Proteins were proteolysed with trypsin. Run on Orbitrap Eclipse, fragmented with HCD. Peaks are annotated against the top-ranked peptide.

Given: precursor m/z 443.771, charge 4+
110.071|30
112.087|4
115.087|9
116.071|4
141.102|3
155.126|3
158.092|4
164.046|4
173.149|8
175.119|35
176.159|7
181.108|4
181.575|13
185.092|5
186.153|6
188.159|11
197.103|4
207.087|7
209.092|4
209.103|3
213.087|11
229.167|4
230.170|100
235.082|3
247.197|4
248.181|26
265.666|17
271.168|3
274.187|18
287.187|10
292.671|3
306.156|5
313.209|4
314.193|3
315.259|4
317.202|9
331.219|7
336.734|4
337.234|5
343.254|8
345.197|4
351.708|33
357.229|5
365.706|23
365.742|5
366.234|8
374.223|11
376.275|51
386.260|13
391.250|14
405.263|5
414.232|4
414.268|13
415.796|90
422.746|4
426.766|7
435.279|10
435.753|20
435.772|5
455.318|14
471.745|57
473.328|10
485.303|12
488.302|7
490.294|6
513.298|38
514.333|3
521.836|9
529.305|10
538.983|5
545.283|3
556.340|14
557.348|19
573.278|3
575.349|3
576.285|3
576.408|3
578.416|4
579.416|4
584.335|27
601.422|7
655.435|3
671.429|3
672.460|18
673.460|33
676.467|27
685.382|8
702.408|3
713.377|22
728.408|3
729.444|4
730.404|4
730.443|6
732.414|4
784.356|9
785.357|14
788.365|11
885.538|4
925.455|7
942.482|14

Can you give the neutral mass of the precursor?
With 1.00728 as the proton mass, (m/z − 1.00728) × 4 = 1771.055 Da.

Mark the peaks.
112.09: R-NH3 immonium, 230.17: intact tag, 265.67: b3^2, 292.67: b4-NH3^2, 317.20: b1, 365.71: b5^2, 374.22: b2, 376.28: y1, 414.23: b6^2, 415.80: y3^2, 471.75: b7^2, 513.30: b3-NH3, 521.84: y5^2, 584.34: b4-NH3, 702.41: a5, 713.38: b5-NH3, 730.40: b5, 925.46: b7-NH3, 942.48: b7

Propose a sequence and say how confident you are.
(+229.16)-SGRAEPDPK(+229.16)K(+229.16) 99%